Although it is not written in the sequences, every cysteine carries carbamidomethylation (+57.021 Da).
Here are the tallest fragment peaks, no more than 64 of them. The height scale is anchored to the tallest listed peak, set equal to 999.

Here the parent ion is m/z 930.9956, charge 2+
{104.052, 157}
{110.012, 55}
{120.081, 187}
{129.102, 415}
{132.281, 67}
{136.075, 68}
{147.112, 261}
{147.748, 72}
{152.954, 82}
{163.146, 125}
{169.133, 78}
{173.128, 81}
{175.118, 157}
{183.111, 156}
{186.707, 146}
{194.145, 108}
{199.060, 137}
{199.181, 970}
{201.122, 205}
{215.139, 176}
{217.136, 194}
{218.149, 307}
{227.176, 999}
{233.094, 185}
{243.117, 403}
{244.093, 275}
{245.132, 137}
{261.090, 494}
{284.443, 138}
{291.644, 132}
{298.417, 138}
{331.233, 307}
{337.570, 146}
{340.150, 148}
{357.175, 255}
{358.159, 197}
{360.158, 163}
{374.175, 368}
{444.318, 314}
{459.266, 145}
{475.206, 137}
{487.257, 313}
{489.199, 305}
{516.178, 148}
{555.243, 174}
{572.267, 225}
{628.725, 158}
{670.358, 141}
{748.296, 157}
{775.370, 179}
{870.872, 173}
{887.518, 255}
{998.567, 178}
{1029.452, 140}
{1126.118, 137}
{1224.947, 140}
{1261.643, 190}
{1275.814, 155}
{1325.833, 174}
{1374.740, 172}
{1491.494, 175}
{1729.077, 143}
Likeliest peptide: IIMELDMQSIQDIIAK
Confidence: confident, 99%
Theoretical neutral mass: 1859.9737 Da
Share of listed intensity explained: 49%
Observed mass: 1859.977 Da
Order taken from the database: M3-E4, D6-Q8, S9-D12
Peak labels:
{104.052, 157} <M immonium>
{110.012, 55} <unknown>
{120.081, 187} <unknown>
{129.102, 415} <y1-H2O>
{132.281, 67} <unknown>
{136.075, 68} <unknown>
{147.112, 261} <y1>
{147.748, 72} <unknown>
{152.954, 82} <unknown>
{163.146, 125} <unknown>
{169.133, 78} <unknown>
{173.128, 81} <unknown>
{175.118, 157} <unknown>
{183.111, 156} <unknown>
{186.707, 146} <unknown>
{194.145, 108} <unknown>
{199.060, 137} <unknown>
{199.181, 970} <a2>
{201.122, 205} <y2-NH3>
{215.139, 176} <unknown>
{217.136, 194} <unknown>
{218.149, 307} <y2>
{227.176, 999} <b2>
{233.094, 185} <unknown>
{243.117, 403} <unknown>
{244.093, 275} <unknown>
{245.132, 137} <unknown>
{261.090, 494} <unknown>
{284.443, 138} <unknown>
{291.644, 132} <unknown>
{298.417, 138} <unknown>
{331.233, 307} <y3>
{337.570, 146} <unknown>
{340.150, 148} <int ELD-H2O>
{357.175, 255} <int IQD>
{358.159, 197} <int ELD>
{360.158, 163} <int LDM>
{374.175, 368} <int IME>
{444.318, 314} <y4>
{459.266, 145} <a4>
{475.206, 137} <unknown>
{487.257, 313} <b4>
{489.199, 305} <int MELD>
{516.178, 148} <unknown>
{555.243, 174} <unknown>
{572.267, 225} <unknown>
{628.725, 158} <unknown>
{670.358, 141} <unknown>
{748.296, 157} <unknown>
{775.370, 179} <unknown>
{870.872, 173} <unknown>
{887.518, 255} <y8>
{998.567, 178} <unknown>
{1029.452, 140} <unknown>
{1126.118, 137} <unknown>
{1224.947, 140} <unknown>
{1261.643, 190} <y11>
{1275.814, 155} <unknown>
{1325.833, 174} <unknown>
{1374.740, 172} <y12>
{1491.494, 175} <unknown>
{1729.077, 143} <unknown>

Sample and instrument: Fragmentation: HCD. No biological sample was used; the peptides were synthesised.